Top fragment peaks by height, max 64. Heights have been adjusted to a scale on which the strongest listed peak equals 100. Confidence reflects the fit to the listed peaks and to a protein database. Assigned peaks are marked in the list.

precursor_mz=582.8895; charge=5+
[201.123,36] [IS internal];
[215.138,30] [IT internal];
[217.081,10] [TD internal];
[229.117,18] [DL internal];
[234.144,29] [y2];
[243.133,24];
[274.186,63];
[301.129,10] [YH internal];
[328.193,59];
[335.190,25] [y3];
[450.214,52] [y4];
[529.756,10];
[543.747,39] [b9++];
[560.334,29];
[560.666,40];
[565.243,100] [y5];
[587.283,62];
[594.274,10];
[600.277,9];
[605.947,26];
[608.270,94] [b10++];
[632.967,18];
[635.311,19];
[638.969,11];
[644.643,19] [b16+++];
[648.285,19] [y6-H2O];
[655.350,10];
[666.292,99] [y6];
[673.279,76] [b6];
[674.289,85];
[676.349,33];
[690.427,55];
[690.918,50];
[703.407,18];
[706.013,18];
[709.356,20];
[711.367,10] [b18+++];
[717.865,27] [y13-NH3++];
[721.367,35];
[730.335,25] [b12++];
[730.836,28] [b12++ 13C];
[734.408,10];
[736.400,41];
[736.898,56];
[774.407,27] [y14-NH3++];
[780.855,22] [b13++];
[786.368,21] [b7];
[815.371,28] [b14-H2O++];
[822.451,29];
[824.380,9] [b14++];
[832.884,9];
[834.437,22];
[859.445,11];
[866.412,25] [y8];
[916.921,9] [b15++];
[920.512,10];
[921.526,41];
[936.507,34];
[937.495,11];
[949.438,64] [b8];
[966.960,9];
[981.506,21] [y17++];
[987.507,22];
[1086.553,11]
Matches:
#1 TREGNDLYHEMITSK(+57.02)VISLTDDTSK, highly likely
Precursor mass error: +1.2 ppm
Matched intensity: 49%
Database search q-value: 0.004

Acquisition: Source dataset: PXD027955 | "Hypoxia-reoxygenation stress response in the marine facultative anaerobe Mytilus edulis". The sample was prepared from Mytilus edulis. Sample conditions: material: digestive gland mitochondria; extract: phosphoprotein enrichment; treatment: normoxic control. Cleaved with trypsin. The data come from Q Exactive.